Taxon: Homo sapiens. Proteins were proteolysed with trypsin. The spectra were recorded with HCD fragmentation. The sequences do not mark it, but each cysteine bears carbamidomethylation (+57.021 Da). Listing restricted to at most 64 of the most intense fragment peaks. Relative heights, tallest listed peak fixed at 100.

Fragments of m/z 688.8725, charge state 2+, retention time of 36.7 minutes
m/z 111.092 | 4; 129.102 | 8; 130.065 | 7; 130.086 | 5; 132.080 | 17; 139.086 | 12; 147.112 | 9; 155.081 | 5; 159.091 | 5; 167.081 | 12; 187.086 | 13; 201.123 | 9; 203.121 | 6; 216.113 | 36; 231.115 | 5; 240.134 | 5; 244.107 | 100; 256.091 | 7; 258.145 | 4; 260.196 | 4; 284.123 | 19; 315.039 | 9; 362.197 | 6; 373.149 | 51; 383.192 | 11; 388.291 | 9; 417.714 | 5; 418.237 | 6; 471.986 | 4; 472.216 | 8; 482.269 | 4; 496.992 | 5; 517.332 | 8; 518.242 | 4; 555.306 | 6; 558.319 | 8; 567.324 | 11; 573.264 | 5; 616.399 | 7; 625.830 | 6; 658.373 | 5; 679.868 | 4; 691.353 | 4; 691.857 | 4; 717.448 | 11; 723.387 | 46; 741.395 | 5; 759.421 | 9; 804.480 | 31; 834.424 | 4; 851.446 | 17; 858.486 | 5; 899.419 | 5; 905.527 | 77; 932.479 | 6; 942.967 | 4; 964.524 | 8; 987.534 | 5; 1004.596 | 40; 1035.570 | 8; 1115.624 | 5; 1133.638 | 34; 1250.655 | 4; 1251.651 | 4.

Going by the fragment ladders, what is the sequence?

Precursor m/z 688.8725, charge 2+, neutral mass 1375.730 Da.

Here is the y series, read from the C-terminus and starting from water plus a proton (19.018):
y1 147.112: +128.094 = K
y2 260.196: +113.084 = L/I
y3 388.291: +128.095 = K
y4 517.332: +129.041 = E
y5 616.399: +99.067 = V
y6 717.448: +101.049 = T
y7 804.480: +87.032 = S
y8 905.527: +101.047 = T
y9 1004.596: +99.069 = V
y10 1133.638: +129.042 = E
Remaining mass between the last y ion and MH+: 243.10 = tentatively D + Q, or E + N, or G + W, order unknown

The b ions, taken from the N-terminus, build up from a proton (1.007):
b2 244.107: +243.100 = tentatively D + Q, or E + N, or G + W, order unknown
b3 373.149: +129.042 = E
b4 472.216: +99.067 = V
b5 573.264: +101.048 = T

Partial sequence: (243.100 Da)EVTSTVEKLK. Any L could be I.

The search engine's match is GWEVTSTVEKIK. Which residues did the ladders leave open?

243.100 Da is GW, whose residues add up to 243.101.
Whole peptide: calculated 1375.735 Da, measured 1375.730.

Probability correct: 99%
Assigned peaks:
  129.102 y1-H2O
  130.086 y1-NH3
  147.112 y1
  159.091 imm W
  201.123 int. VT
  216.113 a2
  240.134 int. EK-H2O
  244.107 b2
  258.145 int. EK
  260.196 y2
  373.149 b3
  388.291 y3
  472.216 b4
  517.332 y4
  558.319 y10-H2O²⁺
  567.324 y10²⁺
  573.264 b5
  616.399 y5
  679.868 precursor-H2O²⁺
  717.448 y6
  804.480 y7
  905.527 y8
  1004.596 y9
  1115.624 y10-H2O
  1133.638 y10